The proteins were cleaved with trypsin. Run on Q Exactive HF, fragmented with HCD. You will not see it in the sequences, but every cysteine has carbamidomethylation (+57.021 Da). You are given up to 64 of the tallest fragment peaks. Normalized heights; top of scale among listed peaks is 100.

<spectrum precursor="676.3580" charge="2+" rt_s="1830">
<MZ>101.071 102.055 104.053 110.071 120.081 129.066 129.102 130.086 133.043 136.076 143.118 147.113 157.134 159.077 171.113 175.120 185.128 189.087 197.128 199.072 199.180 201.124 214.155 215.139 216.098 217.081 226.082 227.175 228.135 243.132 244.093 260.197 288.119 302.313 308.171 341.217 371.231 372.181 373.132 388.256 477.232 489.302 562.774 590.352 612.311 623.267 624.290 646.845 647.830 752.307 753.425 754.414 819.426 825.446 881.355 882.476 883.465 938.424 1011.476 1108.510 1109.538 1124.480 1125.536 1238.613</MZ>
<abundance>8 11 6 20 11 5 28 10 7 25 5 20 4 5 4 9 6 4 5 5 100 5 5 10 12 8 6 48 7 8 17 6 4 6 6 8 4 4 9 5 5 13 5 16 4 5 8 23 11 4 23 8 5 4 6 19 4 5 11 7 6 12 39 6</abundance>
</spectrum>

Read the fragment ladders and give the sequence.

With a charge of 2+, the precursor at m/z 676.3580 amounts to 1350.701 Da as a neutral molecule.

Series: y; read from: C-terminus; start: water plus a proton (19.018):
y1 147.113: +128.095 = K
y2 260.197: +113.084 = L/I
y3 388.256: +128.059 = Q
y4 489.302: +101.046 = T
y5 590.352: +101.050 = T
y? 1125.536: +535.184 = an unresolved gap
y? 1238.613: +113.077 = L/I
From: last y ion; to: whole peptide (MH+); difference: 113.10 = L/I

b series | from N-terminus | start H+ (1.007):
b2 227.175: +226.168 = a mass that would fit L/I + L/I
b3 341.217: +114.042 = N

Between the cleavages of b 341.217 and y 590.352, by the precursor mass: 421.15 = an unresolved gap

Partial sequence: LLN{421.15}TTQLK. Leu and Ile weigh the same, so both are written L.

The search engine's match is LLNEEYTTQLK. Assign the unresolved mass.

421.15 = EEY (calculated 421.149)
The peptide's calculated mass is 1350.703 Da.

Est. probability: 99%
Explained peaks:
147.113  y1
260.197  y2
388.256  y3
489.302  y4
590.352  y5
1125.536  y9
1238.613  y10
227.175  b2
341.217  b3
129.102  y1-H2O
130.086  y1-NH3
371.231  y3-NH3
1108.510  y9-NH3
199.180  a2
216.098  int. NE-CO
226.082  int. NE-H2O
228.135  int. LN
244.093  int. NE
373.132  int. NEE
101.071  imm. Q
102.055  imm. E
136.076  imm. Y